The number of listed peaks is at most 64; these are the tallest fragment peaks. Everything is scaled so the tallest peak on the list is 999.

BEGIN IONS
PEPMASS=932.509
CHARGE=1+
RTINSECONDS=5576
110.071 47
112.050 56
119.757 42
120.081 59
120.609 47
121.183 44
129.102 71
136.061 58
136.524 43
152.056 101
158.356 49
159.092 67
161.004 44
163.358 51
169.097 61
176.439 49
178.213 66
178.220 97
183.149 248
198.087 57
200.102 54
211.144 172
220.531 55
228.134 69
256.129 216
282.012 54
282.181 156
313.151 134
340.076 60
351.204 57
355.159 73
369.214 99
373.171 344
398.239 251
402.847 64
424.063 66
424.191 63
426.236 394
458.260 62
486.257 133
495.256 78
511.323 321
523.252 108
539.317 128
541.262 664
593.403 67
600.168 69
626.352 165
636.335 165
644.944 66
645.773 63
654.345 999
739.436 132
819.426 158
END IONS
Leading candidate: LPASGLDIF, probability 99%
PTMs: none
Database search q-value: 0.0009
Protein match: Signal peptidase complex catalytic subunit SEC11C (SEC11C, Q9BY50)
Residues: 11-19
Observed mass: 931.502 Da
Labelled peaks: 120.081 F immonium | 183.149 a2 | 211.144 b2 | 256.129 internal-PAS | 282.181 b3 | 313.151 internal-PASG | 351.204 b4-H2O | 369.214 b4 | 373.171 internal-SGLD | 398.239 a5 | 426.236 b5 | 511.323 a6 | 539.317 b6 | 541.262 internal-PASGLD | 626.352 a7 | 636.335 b7-H2O | 654.345 b7 | 819.426 y8

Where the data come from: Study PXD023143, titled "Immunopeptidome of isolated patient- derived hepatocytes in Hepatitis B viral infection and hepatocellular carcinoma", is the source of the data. organism=Homo sapiens. The sample: extract: HLA-I bound peptides (immunoprecipitation). The experiment did not involve protease digestion of the sample. Note that the data were acquired on Orbitrap Fusion Lumos with HCD fragmentation.